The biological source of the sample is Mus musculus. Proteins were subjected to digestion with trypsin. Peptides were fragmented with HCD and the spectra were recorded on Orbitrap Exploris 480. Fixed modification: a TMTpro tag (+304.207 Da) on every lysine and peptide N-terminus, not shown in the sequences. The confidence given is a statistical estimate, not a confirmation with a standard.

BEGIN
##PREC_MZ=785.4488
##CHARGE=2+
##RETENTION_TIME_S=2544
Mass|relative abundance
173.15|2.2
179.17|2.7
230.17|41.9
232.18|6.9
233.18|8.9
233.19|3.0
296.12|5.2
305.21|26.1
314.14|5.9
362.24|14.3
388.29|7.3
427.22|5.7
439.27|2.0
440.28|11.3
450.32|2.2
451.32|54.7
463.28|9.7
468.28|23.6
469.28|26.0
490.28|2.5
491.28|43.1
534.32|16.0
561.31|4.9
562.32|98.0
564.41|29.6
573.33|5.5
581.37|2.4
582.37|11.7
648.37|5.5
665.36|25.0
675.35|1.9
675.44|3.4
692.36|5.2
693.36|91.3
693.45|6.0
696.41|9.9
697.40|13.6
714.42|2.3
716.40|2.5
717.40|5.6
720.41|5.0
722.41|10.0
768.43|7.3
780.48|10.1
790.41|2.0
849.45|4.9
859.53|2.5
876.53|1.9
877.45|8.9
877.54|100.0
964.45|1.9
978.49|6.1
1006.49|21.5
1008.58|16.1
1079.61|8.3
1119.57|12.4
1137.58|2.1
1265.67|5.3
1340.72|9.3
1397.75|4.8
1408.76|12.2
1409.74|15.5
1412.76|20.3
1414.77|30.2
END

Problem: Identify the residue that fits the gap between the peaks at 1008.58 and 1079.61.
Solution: The distance between the peaks is 71.03, which fits the residue mass of alanine (A), 71.04.

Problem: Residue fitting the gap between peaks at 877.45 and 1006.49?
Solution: The two peaks differ by 129.04; this matches glutamate (E), residue mass 129.04.

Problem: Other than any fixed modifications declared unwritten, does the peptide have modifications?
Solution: No reportable modification.

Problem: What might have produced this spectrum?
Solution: {"GEAMPSELK": "99%"}

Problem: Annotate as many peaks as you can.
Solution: 296.12 [PSE-H2O internal] | 305.21 [cleaved tag] | 314.14 [PSE internal] | 362.24 [b1] | 427.22 [PSEL internal] | 439.27 [y5++] | 451.32 [y1] | 463.28 [a2] | 491.28 [b2] | 534.32 [a3] | 562.32 [b3] | 564.41 [y2] | 665.36 [a4] | 675.35 [b4-H2O] | 675.44 [y3-H2O] | 693.36 [b4] | 693.45 [y3] | 780.48 [y4] | 790.41 [b5] | 849.45 [a6] | 859.53 [y5-H2O] | 877.45 [b6] | 877.54 [y5] | 978.49 [a7] | 1006.49 [b7] | 1008.58 [y6] | 1079.61 [y7] | 1119.57 [b8]

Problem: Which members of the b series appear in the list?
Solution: b1, b2, b3, b4, b5, b6, b7 and b8.